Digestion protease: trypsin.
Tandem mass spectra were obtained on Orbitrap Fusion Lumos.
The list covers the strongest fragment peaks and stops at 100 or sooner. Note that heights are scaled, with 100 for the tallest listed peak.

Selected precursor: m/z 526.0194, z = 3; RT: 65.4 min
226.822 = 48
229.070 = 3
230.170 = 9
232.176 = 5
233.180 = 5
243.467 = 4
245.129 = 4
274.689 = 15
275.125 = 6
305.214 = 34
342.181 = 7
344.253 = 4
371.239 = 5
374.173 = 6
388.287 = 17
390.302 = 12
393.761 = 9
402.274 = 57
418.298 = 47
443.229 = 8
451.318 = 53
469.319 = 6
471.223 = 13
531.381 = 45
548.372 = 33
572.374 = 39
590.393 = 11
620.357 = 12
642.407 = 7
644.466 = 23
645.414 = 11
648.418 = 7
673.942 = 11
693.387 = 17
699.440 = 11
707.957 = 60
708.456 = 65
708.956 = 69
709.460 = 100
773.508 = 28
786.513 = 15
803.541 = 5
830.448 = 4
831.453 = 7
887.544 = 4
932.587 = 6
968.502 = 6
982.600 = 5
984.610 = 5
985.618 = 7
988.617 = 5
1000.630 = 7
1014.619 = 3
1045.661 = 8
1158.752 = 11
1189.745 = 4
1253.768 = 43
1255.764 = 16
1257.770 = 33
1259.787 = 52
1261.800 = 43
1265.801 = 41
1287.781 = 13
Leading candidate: [+304.2071]-LIIEPVRK[+304.2071]
Chance of being right: 98%
PTMs: a TMTpro tag on the N-terminus and a TMTpro tag on K8
Formula: C61[13C]14H132N14[15N]4O17
Precursor mass error: -0.3 ppm
Matched intensity: 29%
Cleavages seen: 5 of 7
Order not fixed by the main ion series: P5-R7
What each peak is: {"whole tag": 305.214, "a(1)+": 390.302, "y(4)-NH3++": 393.761, "y(4)++": 402.274, "b(1)+": 418.298, "y(1)+": 451.318, "b(2)+": 531.381, "y(2)-NH3+": 590.393, "b(3)+": 644.466, "b(4)+": 773.508, "y(4)-NH3+": 786.513, "y(4)+": 803.541, "y(5)+": 932.587, "y(6)+": 1045.661, "y(7)+": 1158.752}